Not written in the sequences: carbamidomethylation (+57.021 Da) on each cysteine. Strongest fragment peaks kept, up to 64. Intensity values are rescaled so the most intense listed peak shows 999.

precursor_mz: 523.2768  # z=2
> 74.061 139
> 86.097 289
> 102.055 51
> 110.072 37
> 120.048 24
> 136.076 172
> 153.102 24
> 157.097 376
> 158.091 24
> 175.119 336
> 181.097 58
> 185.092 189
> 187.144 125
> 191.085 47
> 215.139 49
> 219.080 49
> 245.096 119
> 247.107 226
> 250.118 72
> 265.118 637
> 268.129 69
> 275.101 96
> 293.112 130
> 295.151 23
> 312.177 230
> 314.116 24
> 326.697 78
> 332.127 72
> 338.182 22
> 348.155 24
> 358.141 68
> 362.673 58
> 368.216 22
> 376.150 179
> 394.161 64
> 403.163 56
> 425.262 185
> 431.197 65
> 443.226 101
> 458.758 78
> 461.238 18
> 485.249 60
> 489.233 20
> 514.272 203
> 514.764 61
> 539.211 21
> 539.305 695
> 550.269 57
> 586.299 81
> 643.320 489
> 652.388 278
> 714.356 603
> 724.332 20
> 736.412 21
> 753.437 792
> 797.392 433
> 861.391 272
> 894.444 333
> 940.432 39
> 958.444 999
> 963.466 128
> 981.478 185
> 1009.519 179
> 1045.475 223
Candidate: EYTINLHR, 99%
Modifications: none | Molecular formula: C46H72N14O14 | Calculated mass: 1044.5352 Da | Precursor mass error: +3.6 ppm | Intensity explained: 46% | Observed mass: 1044.539 Da | Order not shown by the fragments: none
Identified fragments: imm T (74.061), imm L/I (86.097), a1 (102.055), imm H (110.072), imm Y (136.076), y1-NH3 (158.091), y1 (175.119), TI-CO internal (187.144), TI internal (215.139), a2 (265.118), b2-H2O (275.101), b2 (293.112), y2-NH3 (295.151), y2 (312.177), y5++ (326.697), y6-H2O++ (368.216), b3-H2O (376.150), b3 (394.161), y3 (425.262), y7++ (458.758), b4-H2O (489.233), precursor-H2O++ (514.272), precursor-NH3++ (514.764), y4 (539.305), y5 (652.388), y6-NH3 (736.412), y6 (753.437)

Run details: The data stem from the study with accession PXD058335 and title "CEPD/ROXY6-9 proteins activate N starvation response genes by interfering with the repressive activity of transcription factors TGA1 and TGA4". Species sampled: Arabidopsis thaliana. Proximity labeling (TurboID) was used to identify proteins near the glutaredoxin-like protein ROXY9/CEPD in Arabidopsis roots, to understand how CEPDs activate nitrogen starvation response genes through TGA1/TGA4 transcription factors. Roots from UBQ10:HA2-TurboID-ROXY9 lines (cepd quadruple mutant background) and a UBQ10:HA2-TurboID control line, grown under full-nutrition or full-to-low nitrogen transfer regimes, were biotin-labeled in 4 independent experiments. Sample details: strain: Col-0; material: root; treatment: biotin 150 µM, 1 h; extract: streptavidin pull-down of biotinylated proteins. Digestion enzyme: trypsin. Analysis was carried out on Q Exactive HF. Fragment m/z values are singly charged equivalents where a charge could be assigned, and as recorded otherwise.